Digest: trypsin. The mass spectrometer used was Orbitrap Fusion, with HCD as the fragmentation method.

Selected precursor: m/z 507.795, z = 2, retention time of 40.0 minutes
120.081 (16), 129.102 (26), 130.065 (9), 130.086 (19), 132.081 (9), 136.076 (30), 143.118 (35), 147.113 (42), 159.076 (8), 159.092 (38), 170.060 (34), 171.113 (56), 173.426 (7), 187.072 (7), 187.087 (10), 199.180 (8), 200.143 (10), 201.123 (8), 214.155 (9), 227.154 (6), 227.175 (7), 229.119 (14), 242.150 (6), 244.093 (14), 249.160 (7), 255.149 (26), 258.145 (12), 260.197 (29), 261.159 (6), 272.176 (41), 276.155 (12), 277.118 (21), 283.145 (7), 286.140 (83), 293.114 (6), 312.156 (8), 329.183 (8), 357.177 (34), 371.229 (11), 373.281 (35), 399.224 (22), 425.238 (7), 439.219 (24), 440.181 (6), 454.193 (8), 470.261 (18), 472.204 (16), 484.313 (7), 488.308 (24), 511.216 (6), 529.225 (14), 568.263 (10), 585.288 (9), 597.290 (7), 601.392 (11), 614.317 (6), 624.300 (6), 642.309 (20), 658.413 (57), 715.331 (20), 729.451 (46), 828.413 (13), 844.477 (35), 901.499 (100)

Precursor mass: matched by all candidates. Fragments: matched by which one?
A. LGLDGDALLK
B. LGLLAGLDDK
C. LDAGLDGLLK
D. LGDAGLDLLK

Answer: D (LGDAGLDLLK).

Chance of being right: 99%
Annotated peaks:
y9	901.499
b3	286.140
y6	658.413
b2	171.113
y7	729.451
y1	147.113
a2	143.118
y8	844.477
y3	373.281
b4	357.177
y2	260.197
y1-H2O	129.102
y4	488.308
GLDL internal	399.224
b7	642.309
y1-NH3	130.086
GDA internal	244.093
LD internal	229.119
a3	258.145
y5	601.392
a4	329.183
DA-CO internal	159.076
LL-CO internal	199.180
LD-CO internal	201.123
DA internal	187.072
LL internal	227.175
a7	614.317
AGL internal	242.150
b7-H2O	624.300